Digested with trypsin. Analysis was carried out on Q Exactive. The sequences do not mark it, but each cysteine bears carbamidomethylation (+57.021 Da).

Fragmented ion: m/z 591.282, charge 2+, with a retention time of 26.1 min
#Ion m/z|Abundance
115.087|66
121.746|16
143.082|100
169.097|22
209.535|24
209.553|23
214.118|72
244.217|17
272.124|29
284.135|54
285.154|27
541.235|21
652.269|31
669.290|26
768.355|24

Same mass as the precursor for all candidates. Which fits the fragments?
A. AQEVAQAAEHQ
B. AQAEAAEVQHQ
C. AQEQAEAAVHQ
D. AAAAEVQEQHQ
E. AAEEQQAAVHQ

Final answer: D, AAAAEVQEQHQ.

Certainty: confident, 99%
Matched peaks: 143.082 b2; 214.118 b3; 115.087 a2; 284.135 y2; 652.269 y5-NH3; 272.124 int(AAE); 285.154 b4; 669.290 y5; 768.355 y6; 541.235 y4